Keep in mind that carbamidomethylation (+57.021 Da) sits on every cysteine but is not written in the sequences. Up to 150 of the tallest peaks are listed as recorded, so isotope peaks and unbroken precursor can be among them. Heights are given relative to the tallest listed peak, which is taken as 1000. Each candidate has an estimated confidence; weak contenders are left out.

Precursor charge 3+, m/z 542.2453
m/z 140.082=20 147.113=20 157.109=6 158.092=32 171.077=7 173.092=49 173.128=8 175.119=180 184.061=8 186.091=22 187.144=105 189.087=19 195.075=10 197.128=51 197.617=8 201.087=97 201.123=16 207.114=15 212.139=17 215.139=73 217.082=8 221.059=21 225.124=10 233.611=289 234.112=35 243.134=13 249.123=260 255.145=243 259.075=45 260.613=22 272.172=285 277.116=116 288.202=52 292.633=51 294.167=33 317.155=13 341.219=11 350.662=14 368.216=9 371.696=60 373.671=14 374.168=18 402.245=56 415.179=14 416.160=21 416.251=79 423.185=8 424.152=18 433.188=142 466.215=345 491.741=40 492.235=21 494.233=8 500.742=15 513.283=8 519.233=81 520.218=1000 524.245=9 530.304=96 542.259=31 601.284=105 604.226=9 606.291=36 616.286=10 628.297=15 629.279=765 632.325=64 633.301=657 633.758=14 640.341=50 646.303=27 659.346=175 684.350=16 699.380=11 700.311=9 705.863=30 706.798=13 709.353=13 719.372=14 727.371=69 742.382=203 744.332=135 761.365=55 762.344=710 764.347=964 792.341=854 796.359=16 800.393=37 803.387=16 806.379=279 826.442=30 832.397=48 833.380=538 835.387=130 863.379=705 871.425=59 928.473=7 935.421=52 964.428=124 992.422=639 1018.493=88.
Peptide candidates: none found
Observed mass: 1623.714 Da

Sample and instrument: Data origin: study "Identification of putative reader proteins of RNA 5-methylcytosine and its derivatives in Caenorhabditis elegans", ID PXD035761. Origin (species): Caenorhabditis elegans. Experimental condition: material: whole worm lysate, RNA bait pulldown; time: gravid adult; medium: NGM plates with E. coli HB101. enzyme=trypsin. Spectra were acquired on Q Exactive. Multiply charged fragments may be listed at their singly charged m/z, since the data were charge-deconvoluted.